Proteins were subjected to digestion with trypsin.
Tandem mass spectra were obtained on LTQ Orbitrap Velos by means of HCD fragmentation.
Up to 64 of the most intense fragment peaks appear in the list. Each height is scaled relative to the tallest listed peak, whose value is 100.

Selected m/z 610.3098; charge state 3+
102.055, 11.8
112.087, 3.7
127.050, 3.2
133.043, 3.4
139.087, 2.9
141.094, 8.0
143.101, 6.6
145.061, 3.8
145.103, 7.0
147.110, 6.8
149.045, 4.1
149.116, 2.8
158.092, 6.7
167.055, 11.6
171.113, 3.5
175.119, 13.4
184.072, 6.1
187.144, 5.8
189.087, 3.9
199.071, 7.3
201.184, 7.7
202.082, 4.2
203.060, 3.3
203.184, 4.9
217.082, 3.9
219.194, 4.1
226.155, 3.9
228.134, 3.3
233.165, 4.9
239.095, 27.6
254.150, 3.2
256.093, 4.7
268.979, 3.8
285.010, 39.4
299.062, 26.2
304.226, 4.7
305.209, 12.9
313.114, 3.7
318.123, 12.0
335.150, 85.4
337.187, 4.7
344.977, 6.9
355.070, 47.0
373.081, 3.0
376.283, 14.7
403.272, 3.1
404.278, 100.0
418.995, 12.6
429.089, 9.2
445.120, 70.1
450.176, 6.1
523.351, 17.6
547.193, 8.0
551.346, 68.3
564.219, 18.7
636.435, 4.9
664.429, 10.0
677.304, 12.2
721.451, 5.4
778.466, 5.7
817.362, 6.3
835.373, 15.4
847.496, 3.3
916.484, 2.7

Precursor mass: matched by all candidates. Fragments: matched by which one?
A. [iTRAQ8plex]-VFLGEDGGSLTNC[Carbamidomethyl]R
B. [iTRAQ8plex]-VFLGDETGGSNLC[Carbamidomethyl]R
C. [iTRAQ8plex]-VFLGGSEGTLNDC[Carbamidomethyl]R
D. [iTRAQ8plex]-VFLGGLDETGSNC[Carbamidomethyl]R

C, that is, [iTRAQ8plex]-VFLGGSEGTLNDC[Carbamidomethyl]R. The number of matched b and y ions is 6 for A, 6 for B, 10 for C and 7 for D.

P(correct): 99%
Explained peaks:
* 175.119 = y1
* 335.150 = y2
* 450.176 = y3
* 564.219 = y4
* 677.304 = y5
* 835.373 = y7
* 404.278 = b1
* 551.346 = b2
* 664.429 = b3
* 721.451 = b4
* 158.092 = y1-17
* 318.123 = y2-17
* 217.082 = y3-17(2+)
* 547.193 = y4-17
* 817.362 = y7-18
* 847.496 = b6-18
* 376.283 = a1
* 523.351 = a2
* 636.435 = a3
* 127.050 = internal GS-18
* 145.061 = internal GS
* 171.113 = internal LG
* 184.072 = internal GGS-18
* 202.082 = internal GGS
* 228.134 = internal LN
* 102.055 = imm. E
* 112.087 = imm. R-17
* 133.043 = imm. C(cam)
* 305.209 = intact tag